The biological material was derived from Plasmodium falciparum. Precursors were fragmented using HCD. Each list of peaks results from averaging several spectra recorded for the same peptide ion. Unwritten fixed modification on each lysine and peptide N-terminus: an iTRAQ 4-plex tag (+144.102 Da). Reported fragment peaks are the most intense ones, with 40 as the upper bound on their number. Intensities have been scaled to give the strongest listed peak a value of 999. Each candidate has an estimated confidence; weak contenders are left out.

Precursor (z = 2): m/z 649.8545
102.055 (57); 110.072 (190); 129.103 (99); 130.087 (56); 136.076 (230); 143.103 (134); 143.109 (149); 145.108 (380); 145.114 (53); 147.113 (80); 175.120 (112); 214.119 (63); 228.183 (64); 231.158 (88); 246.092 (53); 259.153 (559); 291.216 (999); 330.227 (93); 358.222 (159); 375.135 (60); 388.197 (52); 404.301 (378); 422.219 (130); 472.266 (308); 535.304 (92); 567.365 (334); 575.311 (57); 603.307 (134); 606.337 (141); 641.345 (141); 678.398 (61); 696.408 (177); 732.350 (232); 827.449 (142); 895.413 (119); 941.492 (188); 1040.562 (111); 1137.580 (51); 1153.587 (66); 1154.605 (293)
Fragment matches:
  291.216 y1
  404.301 y2
  567.365 y3
  696.408 y4
  827.449 y5
  941.492 y6
  1040.562 y7
  259.153 b1
  358.222 b2
  472.266 b3
  603.307 b4
  732.350 b5
  895.413 b6
  678.398 y4-H2O
  231.158 a1
  330.227 a2
  575.311 a4
  641.345 precursor-NH3(2+)
  214.119 internal-VN
  246.092 internal-NM
  375.135 internal-NME
  102.055 imm E
  136.076 imm Y
  145.108 tag ion
Peptide call: NVNMEYIK (firm, 99%)
Chemical formula: C52[13C]6H95N13[15N]2O16S | Calculated monoisotopic mass: 1297.6944 Da | Share of listed intensity explained: 74% | Order taken from the database: none